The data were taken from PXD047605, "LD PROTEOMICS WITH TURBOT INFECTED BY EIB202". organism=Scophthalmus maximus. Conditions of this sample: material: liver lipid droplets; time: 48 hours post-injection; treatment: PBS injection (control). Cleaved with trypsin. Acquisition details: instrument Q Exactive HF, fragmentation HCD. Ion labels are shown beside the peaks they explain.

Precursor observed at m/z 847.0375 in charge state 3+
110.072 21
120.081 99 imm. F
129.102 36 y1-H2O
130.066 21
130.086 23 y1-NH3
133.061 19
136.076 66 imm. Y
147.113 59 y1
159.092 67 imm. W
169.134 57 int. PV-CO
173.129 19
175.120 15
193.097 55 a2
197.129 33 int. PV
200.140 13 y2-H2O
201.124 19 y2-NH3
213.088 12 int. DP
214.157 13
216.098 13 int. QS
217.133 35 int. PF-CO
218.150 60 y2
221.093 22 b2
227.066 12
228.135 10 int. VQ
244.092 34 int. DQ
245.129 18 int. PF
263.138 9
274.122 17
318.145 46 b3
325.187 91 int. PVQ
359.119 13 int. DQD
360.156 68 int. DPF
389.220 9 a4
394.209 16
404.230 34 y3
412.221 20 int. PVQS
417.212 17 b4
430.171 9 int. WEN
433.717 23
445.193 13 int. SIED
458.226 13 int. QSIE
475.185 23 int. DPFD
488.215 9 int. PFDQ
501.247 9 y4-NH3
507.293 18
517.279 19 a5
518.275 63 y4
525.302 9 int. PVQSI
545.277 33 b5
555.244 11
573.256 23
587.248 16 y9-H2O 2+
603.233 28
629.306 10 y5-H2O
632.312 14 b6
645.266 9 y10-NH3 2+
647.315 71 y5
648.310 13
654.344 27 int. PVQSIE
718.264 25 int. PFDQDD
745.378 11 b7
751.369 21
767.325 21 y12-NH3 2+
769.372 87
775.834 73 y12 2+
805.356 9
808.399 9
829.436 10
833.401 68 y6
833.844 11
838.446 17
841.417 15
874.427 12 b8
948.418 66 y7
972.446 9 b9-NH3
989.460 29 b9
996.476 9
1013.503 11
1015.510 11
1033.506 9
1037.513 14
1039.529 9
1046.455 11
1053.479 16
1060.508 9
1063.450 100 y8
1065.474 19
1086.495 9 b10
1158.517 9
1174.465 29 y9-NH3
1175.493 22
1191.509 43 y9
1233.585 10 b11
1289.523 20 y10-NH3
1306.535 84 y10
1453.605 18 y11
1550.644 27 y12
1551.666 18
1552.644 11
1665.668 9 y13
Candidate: GYPVQSIEDPFDQDDWENWAK (confidence 99%)
PTMs: none | Elemental formula: C115H155N27O39 | Matched intensity: 76% | Measured neutral mass: 2538.091 Da | Residues the ladder does not order: G1-Y2